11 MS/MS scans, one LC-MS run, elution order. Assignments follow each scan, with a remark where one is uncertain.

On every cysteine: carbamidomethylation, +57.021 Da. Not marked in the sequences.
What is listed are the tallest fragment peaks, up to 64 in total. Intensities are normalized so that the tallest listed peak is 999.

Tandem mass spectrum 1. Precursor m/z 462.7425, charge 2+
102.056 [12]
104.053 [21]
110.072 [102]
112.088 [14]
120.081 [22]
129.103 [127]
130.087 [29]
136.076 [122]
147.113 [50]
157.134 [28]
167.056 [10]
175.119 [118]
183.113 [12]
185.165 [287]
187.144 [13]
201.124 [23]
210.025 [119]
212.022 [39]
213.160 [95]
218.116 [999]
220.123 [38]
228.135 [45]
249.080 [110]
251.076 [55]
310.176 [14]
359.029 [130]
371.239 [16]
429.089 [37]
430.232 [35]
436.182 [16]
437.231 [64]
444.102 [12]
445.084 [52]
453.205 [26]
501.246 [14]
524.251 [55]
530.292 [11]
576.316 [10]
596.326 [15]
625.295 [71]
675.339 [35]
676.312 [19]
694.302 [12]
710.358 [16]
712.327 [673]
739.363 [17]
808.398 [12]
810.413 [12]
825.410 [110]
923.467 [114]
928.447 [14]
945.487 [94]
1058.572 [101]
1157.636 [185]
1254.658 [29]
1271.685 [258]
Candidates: {"VLSTAYDR": "98%"}
Fragment assignments:
112.09	Imm-R-NH3
136.08	Imm-Y
175.12	y1
185.17	a2
213.16	b2
436.18	y3-NH3
453.21	y3
524.25	y4
625.30	y5
712.33	y6
825.41	y7

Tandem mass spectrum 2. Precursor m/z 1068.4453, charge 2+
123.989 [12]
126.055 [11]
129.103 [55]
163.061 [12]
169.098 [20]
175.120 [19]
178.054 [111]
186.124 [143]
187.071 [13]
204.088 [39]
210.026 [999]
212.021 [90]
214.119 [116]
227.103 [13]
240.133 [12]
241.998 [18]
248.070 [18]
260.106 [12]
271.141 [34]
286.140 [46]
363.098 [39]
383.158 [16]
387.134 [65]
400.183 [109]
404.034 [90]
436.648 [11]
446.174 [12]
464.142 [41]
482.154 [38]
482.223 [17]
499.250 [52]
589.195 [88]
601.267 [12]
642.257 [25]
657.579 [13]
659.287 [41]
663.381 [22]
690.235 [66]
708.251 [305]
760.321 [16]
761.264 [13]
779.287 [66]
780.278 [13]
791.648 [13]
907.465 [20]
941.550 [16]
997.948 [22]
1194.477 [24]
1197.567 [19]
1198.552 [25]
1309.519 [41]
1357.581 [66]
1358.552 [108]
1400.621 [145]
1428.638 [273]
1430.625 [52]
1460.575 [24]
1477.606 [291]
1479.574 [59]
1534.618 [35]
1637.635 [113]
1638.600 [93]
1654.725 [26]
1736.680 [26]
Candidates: not identified

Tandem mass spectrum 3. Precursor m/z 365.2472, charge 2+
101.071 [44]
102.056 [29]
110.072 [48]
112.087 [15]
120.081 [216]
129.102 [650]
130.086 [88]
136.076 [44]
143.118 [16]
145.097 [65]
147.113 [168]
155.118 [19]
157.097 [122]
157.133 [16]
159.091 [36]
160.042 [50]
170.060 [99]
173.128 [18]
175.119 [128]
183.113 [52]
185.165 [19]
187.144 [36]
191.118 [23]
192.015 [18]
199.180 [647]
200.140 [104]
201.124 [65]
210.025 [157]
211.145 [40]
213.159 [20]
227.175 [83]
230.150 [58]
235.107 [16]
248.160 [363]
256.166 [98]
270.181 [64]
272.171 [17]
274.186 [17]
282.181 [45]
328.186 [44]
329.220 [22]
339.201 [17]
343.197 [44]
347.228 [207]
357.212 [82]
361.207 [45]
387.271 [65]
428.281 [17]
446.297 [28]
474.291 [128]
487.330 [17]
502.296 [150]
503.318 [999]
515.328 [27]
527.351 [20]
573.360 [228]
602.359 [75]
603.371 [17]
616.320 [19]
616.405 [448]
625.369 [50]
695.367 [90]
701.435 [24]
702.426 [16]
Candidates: {"LLGVVTK": "98%"}
Fragment assignments:
129.10	y1-H2O
130.09	y1-NH3
147.11	y1
157.10	internal-GV
173.13	internal-VT-CO
183.11	internal-VT-H2O
199.18	a2
201.12	internal-VT
227.18	b2
230.15	y2-H2O
248.16	y2
256.17	internal-GVV
270.18	internal-LGV
329.22	y3-H2O
347.23	y3
357.21	internal-GVVT
446.30	y4
503.32	y5
616.41	y6

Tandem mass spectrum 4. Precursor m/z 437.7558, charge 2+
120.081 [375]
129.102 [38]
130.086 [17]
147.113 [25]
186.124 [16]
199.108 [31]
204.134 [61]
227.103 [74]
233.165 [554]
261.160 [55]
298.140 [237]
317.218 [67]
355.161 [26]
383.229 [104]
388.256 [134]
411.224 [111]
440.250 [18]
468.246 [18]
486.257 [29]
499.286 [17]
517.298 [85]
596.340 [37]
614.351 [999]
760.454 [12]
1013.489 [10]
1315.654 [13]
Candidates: {"FIPEAIGK": "99%"}
Fragment assignments:
120.08	Imm-F
129.10	y1-H2O
130.09	y1-NH3
147.11	y1
186.12	y2-H2O
199.11	internal-PE-CO
204.13	y2
227.10	internal-PE
233.17	a2
261.16	b2
298.14	internal-PEA
317.22	y3
388.26	y4
411.22	internal-IPEA
468.25	internal-PEAIG
499.29	y5-H2O
517.30	y5
596.34	y6-H2O
614.35	y6

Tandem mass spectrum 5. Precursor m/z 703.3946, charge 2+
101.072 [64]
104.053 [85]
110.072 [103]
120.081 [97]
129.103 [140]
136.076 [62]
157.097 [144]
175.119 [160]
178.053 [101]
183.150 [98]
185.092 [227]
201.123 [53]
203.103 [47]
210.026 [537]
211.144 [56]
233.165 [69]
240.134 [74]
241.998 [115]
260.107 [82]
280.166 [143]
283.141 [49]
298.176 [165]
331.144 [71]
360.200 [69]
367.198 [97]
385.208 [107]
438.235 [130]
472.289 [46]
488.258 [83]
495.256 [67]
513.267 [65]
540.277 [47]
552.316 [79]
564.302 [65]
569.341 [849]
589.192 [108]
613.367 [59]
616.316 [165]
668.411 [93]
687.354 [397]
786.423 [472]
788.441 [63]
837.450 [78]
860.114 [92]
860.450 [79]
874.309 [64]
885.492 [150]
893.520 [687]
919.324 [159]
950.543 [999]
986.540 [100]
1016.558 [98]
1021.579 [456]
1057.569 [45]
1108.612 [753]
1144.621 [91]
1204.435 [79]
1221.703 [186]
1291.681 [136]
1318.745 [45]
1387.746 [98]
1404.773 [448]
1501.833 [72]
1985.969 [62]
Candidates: unknown

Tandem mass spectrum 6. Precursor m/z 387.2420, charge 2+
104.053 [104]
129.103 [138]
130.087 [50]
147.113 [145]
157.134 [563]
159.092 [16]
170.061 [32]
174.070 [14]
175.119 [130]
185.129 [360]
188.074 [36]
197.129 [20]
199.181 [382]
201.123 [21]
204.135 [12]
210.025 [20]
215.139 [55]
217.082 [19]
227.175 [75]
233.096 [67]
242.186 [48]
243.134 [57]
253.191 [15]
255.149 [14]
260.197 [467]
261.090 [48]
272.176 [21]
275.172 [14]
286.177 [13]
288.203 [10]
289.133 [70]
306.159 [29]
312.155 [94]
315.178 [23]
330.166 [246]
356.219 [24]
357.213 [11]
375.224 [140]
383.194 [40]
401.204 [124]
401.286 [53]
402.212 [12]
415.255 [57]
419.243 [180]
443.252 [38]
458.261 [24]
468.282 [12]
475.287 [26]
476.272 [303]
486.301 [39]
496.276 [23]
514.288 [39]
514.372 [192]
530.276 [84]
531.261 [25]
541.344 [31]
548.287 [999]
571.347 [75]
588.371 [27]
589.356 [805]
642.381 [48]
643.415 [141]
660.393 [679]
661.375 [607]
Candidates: {"LALTDLK": "95%"}
Fragment assignments:
129.10	y1-H2O
130.09	y1-NH3
147.11	y1
157.13	a2
185.13	b2
197.13	internal-LT-H2O
215.14	internal-LT
217.08	internal-TD
242.19	y2-H2O
260.20	y2
286.18	y5-H2O++
312.16	internal-LTD-H2O
330.17	internal-LTD
357.21	y3-H2O
375.22	y3
401.20	internal-ALTD
443.25	internal-LTDL
458.26	y4-H2O
476.27	y4
496.28	b5-H2O
514.29	b5
571.35	y5-H2O
589.36	y5
642.38	y6-H2O
660.39	y6

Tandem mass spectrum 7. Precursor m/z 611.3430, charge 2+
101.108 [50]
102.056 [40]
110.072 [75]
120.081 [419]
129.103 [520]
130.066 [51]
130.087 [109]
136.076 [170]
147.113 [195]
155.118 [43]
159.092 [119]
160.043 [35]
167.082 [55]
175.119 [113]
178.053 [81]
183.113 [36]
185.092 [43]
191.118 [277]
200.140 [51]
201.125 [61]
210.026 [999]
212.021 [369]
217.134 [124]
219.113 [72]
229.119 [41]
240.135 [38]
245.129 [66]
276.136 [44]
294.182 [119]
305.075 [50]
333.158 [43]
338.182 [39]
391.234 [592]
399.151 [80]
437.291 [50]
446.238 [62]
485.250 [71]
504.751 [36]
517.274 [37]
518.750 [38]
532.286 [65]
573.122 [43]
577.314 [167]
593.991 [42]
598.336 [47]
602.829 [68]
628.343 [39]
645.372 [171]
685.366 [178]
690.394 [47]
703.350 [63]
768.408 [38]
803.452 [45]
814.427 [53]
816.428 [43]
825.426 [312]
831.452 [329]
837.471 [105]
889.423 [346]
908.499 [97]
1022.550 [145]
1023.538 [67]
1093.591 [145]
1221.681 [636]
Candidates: unidentified

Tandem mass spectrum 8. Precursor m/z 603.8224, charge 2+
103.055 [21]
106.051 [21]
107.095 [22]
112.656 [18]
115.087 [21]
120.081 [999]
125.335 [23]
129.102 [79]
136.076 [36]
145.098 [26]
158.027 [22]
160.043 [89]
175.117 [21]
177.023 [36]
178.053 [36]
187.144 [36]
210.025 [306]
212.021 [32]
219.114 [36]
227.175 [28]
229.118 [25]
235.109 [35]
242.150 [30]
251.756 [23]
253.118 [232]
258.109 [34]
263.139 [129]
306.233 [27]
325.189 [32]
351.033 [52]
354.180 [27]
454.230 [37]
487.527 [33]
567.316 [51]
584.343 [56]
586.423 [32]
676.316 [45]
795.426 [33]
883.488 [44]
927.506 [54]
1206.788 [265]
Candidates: {"QLTQLLDAAFS": "90%"}
Fragment assignments:
106.05	y1
120.08	Imm-F
219.11	internal-AF
227.18	internal-LL
229.12	internal-LD
235.11	y2-H2O
242.15	b2
253.12	y2
258.11	internal-DAA
325.19	b3-H2O
454.23	b4-NH3
567.32	b5-NH3
584.34	b5
795.43	b7-NH3
883.49	b8

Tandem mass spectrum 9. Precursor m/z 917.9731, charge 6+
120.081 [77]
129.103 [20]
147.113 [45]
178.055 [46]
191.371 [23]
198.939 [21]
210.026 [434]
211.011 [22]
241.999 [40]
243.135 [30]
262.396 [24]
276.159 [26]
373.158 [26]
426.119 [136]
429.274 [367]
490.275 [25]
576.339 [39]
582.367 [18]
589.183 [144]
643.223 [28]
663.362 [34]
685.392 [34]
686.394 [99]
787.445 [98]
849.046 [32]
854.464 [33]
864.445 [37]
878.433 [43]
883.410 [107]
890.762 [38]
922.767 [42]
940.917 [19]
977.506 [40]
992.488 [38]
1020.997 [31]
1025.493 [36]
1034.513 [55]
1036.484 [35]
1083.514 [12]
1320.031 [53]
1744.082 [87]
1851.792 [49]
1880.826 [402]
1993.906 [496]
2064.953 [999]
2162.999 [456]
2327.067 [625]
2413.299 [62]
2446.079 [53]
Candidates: no confident match

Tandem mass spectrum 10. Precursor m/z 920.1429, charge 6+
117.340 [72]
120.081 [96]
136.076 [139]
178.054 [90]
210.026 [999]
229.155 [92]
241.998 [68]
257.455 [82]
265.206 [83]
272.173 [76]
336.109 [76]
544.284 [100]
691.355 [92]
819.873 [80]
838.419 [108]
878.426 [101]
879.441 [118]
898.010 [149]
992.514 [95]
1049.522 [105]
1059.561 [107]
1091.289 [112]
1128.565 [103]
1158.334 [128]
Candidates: no confident match

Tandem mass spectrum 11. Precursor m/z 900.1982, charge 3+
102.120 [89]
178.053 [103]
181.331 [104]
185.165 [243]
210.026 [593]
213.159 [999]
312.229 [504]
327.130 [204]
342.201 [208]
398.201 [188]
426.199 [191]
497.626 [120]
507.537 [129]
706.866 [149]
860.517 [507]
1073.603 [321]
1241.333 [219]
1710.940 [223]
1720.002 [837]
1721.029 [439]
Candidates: {"VLVLEPDNVPALAALAVLELNTAKPK": "60%"}
Fragment assignments:
185.17	a2
213.16	b2
312.23	b3
327.13	internal-PDN
342.20	internal-VLE
426.20	internal-PDNV
860.52	y17++

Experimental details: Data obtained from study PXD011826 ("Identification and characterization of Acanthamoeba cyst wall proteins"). Derived from Acanthamoeba castellanii str. Neff. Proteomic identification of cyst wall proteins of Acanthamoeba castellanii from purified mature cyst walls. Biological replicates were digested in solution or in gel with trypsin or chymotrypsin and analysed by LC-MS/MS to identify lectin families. Experimental condition: strain: Neff; material: purified mature cyst walls. Proteolysis: trypsin.